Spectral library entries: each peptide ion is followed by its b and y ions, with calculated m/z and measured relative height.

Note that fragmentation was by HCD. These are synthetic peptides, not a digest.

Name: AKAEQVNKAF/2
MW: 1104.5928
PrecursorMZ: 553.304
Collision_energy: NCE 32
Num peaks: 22
166.086 45 y1
200.139 91 b2
237.123 38 y2
271.176 25 b3
314.177 13 b6^2+
365.218 32 y3
400.219 24 b4
418.219 5 y7^2+
435.246 26 b8^2+
453.738 3 y8^2+
470.764 59 b9^2+
479.261 38 y4
517.785 34 y9^2+
528.278 15 b5
578.330 24 y5
627.346 35 b6
706.388 28 y6
741.389 88 b7
835.431 33 y7
869.484 34 b8
906.468 100 y8
940.521 7 b9

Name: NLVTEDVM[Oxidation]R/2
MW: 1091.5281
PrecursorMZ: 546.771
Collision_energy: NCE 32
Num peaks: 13
175.119 5 y1
228.134 72 b2
322.154 2 y2
327.203 38 b3
383.674 3 y6^2+
421.223 11 y3
428.250 2 b4
433.208 1 y7^2+
536.250 13 y4
665.292 18 y5
766.340 100 y6
865.408 77 y7
978.492 1 y8

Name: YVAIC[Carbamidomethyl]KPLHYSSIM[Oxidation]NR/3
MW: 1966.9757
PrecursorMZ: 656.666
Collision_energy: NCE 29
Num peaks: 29
175.119 3 y1
263.139 49 b2
334.176 25 b3
436.197 3 y3
443.708 1 y7^2+
447.260 2 b4
512.237 8 y8^2+
541.794 3 b9^2+
549.281 2 y4
568.779 1 y9^2+
607.291 1 b5
617.306 17 y10^2+
623.326 2 b10^2+
636.313 12 y5
666.842 1 b11^2+
681.353 13 y11^2+
723.345 20 y6
761.369 38 y12^2+
817.911 24 y13^2+
840.418 1 b14^2+
853.429 100 y14^2+
886.409 21 y7
902.964 8 y15^2+
945.523 1 b8
1023.468 6 y8
1082.582 1 b9
1136.552 2 y9
1233.604 19 y10
1361.699 1 y11

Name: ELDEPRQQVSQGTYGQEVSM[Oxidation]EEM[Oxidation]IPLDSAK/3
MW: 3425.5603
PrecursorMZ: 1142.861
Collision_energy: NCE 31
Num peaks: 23
147.113 4 y1
218.150 4 y2
305.182 14 y3
358.161 3 b3
420.209 14 y4
591.791 3 b10^2+
630.346 100 y6
740.357 3 b6
743.430 10 y7
868.416 3 b7
890.465 4 y8
996.474 9 b8
1019.508 9 y9
1095.543 17 b9
1148.550 8 y10
1295.586 4 y11
1310.634 11 b11
1367.655 4 b12
1382.618 9 y12
1468.703 4 b13
1481.686 3 y13
1631.766 4 b14
1688.787 3 b15

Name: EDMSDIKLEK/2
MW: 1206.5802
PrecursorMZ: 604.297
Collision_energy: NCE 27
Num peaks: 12
147.113 100 y1
245.077 39 b2
276.155 27 y2
416.742 12 y7^2+
482.263 32 y8^2+
517.334 25 y4
539.776 36 y9^2+
630.419 15 y5
745.445 13 y6
832.477 40 y7
963.518 33 y8
1078.545 17 y9

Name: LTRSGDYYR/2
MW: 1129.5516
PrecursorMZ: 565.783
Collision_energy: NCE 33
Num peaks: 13
175.119 48 y1
215.139 8 b2
338.182 4 y2
371.240 10 b3
458.717 8 y7^2+
501.246 84 y3
509.241 7 y8^2+
616.273 3 y4
630.321 100 b6
673.294 13 y5
760.326 44 y6
793.384 33 b7
956.447 21 b8